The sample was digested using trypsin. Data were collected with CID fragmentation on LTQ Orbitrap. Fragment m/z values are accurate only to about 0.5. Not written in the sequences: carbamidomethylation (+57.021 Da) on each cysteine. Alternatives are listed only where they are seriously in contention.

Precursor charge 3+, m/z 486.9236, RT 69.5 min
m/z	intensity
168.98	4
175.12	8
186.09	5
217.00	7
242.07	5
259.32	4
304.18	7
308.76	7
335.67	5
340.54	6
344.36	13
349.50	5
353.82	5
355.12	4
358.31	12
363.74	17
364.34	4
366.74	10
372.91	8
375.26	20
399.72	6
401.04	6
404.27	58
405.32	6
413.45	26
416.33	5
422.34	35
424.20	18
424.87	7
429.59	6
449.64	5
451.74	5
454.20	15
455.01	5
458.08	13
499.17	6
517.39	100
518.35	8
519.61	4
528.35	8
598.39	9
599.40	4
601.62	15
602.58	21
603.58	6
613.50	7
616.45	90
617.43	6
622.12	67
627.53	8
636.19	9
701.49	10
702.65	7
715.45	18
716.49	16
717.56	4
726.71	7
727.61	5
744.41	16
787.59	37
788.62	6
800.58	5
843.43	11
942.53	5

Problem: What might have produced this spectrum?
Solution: {"SEKEQLQVLNDR": "confident"}

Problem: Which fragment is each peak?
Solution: y1 (175.12), y4^2 (259.32), y5^2 (308.76), b6^2 (358.31), y6-H2O^2 (363.74), y6^2 (372.91), y3 (404.27), y3 isotope (405.32), b7-H2O^2 (413.45), b7^2 (422.34), y11^3 (458.08), y4 (517.39), y4 isotope (518.35), b9^2 (528.35), y5-H2O (598.39), y5 (616.45), y5 isotope (617.43), y10^2 (622.12), b6 (715.45), y6 (744.41), b7 (843.43), b8 (942.53)